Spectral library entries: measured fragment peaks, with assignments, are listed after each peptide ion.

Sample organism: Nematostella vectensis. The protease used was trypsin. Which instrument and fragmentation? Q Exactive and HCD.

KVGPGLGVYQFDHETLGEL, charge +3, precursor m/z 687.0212
147.11 10
155.08 4
157.10 36
159.08 18
170.05 19
175.12 11
183.11 5 b4-17^2+
183.15 4
186.12 18
187.07 46
187.14 5
197.13 16
199.07 9
212.10 4 internal-GPG
214.12 4
215.14 6
216.10 10
225.12 4
226.15 4
228.13 37 internal-GLG
228.17 5 b2
229.12 12
235.14 6
242.15 6
243.13 32 y2-18
244.17 28
261.15 4
263.14 4
271.14 100
292.13 4
293.11 9
297.19 12
300.15 16 y3-18
325.18 17 internal-GPGL
327.20 4 internal-GLGV
342.21 22
345.21 19
362.20 16
370.21 43
433.24 13 internal-LGVY
481.28 6
570.33 14
587.34 6
606.32 5
669.39 38
676.33 24
678.35 13
699.86 20 b13^2+
708.44 16 b8
717.35 17
750.40 38
750.89 5
764.38 36 b14^2+
768.46 30
792.90 5
793.40 5
797.40 5
800.91 5
801.41 6
805.90 43 b15-18^2+
813.41 5
814.91 48 b15^2+
815.40 53 b15^2+ 13C
816.37 4
822.39 4
830.43 5
831.45 4
839.39 52
848.44 4
849.48 39
849.93 4
850.47 14
851.42 5
857.46 6
857.95 16
858.46 9
862.44 16 b16-18^2+
871.44 17 b16^2+
871.95 22 b16^2+ 13C
877.94 8
890.95 13 b17-18^2+
893.39 5
897.50 11
899.96 48 b17^2+
927.48 6
929.43 11
948.54 25
950.48 15
955.48 10 b18-18^2+
964.48 29 b18^2+
1002.45 80
1031.57 5
1034.46 5
1101.51 17
1112.60 19
1146.61 4
1163.64 4
1215.57 15
1261.65 13 b12
1292.65 4
Probability correct: 98%

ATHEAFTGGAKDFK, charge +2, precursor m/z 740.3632
106.78 7
110.07 6
110.07 100 H immonium
129.10 84 y1-18
130.09 10 y1-17
138.07 9
140.05 27
147.11 27 y1
160.41 6
178.26 7
185.47 6
239.11 36 internal-TH
248.11 11
266.08 27
266.12 16
267.11 57 internal-HE
274.13 13
292.14 28 b3-18
294.18 97 y2
310.15 65 b3
338.15 12 internal-HEA
357.35 7
368.16 9 internal-THE
409.21 28 y3
411.20 12 a4
439.19 74 b4
510.23 50 b5
537.30 11 y4
593.77 9 b12^2+
614.33 14
624.87 8
639.29 12 b6-18
654.32 77 y12^2+
657.29 10 b6
677.33 15
701.32 10
704.85 14 y13^2+
722.38 43 y7
731.36 35 p-18^2+
748.35 8
758.34 11 b7
794.34 9
823.43 51 y8
902.57 9
970.49 41 y9
1041.54 79 y10
1123.48 9
1170.57 48 y11
1186.55 16 b12
1307.64 12 y12
1308.01 10
Probability correct: 99%

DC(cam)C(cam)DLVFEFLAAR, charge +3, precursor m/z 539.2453
120.08 100 F immonium
133.06 9
133.13 7
143.68 7
144.89 6
175.12 9 y1
184.07 14
202.06 7
210.03 8
246.16 10 y2
249.12 10
252.84 16
281.92 8
317.19 12 y3
361.64 7
430.28 18 y4
551.12 10 b4
577.34 18 y5
706.40 14 y6
826.85 8
853.46 18 y7
Probability correct: 99%

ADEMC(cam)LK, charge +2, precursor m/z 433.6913
70.03 3
70.07 25
72.08 33
75.59 3
84.04 7 E-18 immonium
84.08 53 K-17 immonium
86.10 100 L/I immonium
88.04 5 D immonium
97.94 14
98.98 4
99.04 3
102.06 32 E immonium
104.05 6 M immonium
108.61 3
110.07 26
115.09 21
120.08 21
125.28 3
129.10 59 y1-18
130.09 26 y1-17
133.04 16 C(cam) immonium
136.08 66
141.07 87
147.11 57 y1
157.13 6
159.08 75 a2
166.06 11
173.00 3
175.12 20
185.06 3
185.13 3
187.07 71 b2
209.14 12
215.14 3
217.08 10
234.13 3
235.14 37
237.13 13
242.99 3
245.08 6
246.13 5
251.15 13
253.58 5
260.20 21 y2
263.14 5
274.12 4
292.08 6
316.11 6 b3
358.16 3
377.71 38
403.11 13 internal-EMC(cam)-18
414.74 6
420.23 29 y3
421.12 6 internal-EMC(cam)
489.24 5
495.22 5
551.27 43 y4
579.32 3
602.33 22
608.30 5
609.26 3
617.35 7
662.30 12 y5-18
680.31 34 y5
739.36 4
795.33 18 y6
Probability correct: 99%

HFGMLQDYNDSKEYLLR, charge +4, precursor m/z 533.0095
147.11 10
156.08 6
159.09 13
169.13 4
172.07 9
173.06 7
173.13 7
175.12 26 y1
183.15 10
187.09 4
193.10 4
197.13 7
199.18 61
201.12 9
205.10 4
211.14 4
212.10 5
215.14 11
226.12 5
227.18 35
229.12 4
233.16 11
240.10 4
241.08 5
242.15 6
243.13 5
244.09 4
246.13 5
249.12 9
249.16 7
251.10 16
257.14 7 a2
261.16 12
276.13 4
277.12 9
279.10 4
283.10 4
285.13 17 b2
288.20 9 y2
303.18 8
324.15 11 b3-18
342.16 20 b3
343.15 6
385.15 25
385.20 9
389.25 5
401.29 10 y3
403.17 5
412.14 4
419.23 10
428.25 5
440.20 6
445.20 15 a4
454.30 14
454.76 11 y7^2+
460.29 8
473.20 52 b4
489.26 12
502.24 6
512.28 8 y8^2+
551.36 43
558.29 8 a5
560.82 5
561.34 34
563.32 5
564.35 17 y4
569.30 19 y9^2+
575.30 6
583.29 8
586.28 24 b5
588.34 10
603.31 5
636.33 14
638.30 12
650.83 18 y10^2+
664.45 4
690.38 29
693.39 31 y5
696.39 11
699.83 4 y11-17^2+
708.34 31 y11^2+
761.38 9
763.37 7 y12-18^2+
763.86 27 y12-17^2+
779.40 9
809.46 7
820.44 5
821.49 8 y6
824.47 7
829.37 5 b7
835.41 7
837.44 100
892.43 5
893.42 16
908.52 13 y7
924.53 4
949.50 4
950.53 17
1023.55 8 y8
1137.58 7 y9
Probability correct: 99%

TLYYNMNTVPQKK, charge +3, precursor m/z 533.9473
119.05 2
120.08 3
129.10 10 y1-18
130.09 5 y1-17
136.08 38 Y immonium
142.12 3
143.12 6
147.11 6 y1
159.11 3
169.13 11
170.09 2
173.13 2 internal-TV-28
175.12 2
185.09 2
187.11 3
187.14 100 a2
201.12 3 internal-TV
215.14 20 b2
217.14 8
218.10 2 internal-NM-28
226.12 9 internal-PQ
229.12 2
233.09 2
240.13 2
245.13 2
246.09 4 internal-NM
246.18 2
249.10 2
249.16 2
257.20 2 y2-18
267.11 2
275.21 7 y2
278.11 6 internal-YN
299.14 19 internal-YY-28
327.13 7 internal-YY
354.21 8 internal-PQK
378.20 2 b3
441.18 9 internal-YYN
482.31 2 y4-18
498.93 2
500.32 47 y4
525.79 2
530.28 5 y9^2+
569.28 4
599.39 5 y5
603.30 2 y10-17^2+
611.82 6 y10^2+
616.82 2
625.82 8
678.34 2
678.84 3
684.84 4 y11-17^2+
691.34 4
693.35 12 y11^2+
694.36 3
700.44 4 y6
787.31 2
802.49 2
808.42 2
814.48 8 y7
869.35 2
879.46 3
945.51 6 y8
953.45 2
966.49 2
967.49 2
1042.53 3 y9-17
1059.56 8 y9
Probability correct: 99%